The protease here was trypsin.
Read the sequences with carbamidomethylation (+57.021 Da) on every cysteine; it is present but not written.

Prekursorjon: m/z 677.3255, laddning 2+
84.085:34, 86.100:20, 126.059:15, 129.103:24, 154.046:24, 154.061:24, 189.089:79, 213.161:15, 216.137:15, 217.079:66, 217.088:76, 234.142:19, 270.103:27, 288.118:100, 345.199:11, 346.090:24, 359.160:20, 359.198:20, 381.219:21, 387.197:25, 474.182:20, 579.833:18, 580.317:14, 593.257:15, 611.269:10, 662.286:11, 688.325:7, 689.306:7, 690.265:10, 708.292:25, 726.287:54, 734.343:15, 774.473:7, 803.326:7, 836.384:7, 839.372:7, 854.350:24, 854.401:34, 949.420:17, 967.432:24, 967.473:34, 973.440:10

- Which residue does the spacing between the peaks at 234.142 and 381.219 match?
  It works out to 147.077, which fits phenylalanine (F) (residue mass 147.068).

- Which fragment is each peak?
  y2+ +SK 234.142; y3+ +F 381.219; y5+ +DD 611.269; y6+ +D 726.287; y7+ +K 854.401; y8+ +I 967.473; b2+ +SE 217.079; b3+ +A 288.118; b9+ 973.440; y1-H2O+ 129.103; y2-H2O+ 216.137; y5-H2O+ 593.257; y6-H2O+ 708.292; y7-H2O+ 836.384; b3-H2O+ 270.103; a2+ 189.089; internal-KDDD 474.182

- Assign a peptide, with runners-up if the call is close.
  SEAVIKDDDFSK
Probability: 98%

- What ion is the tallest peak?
  m/z 288.118 is identified as b3+, representing the first 3 residues (SEA), charge 1+.

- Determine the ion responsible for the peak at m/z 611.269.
  m/z: 611.269 | Ion: y5+ | Description: the last 5 residues (DDFSK), charge 1+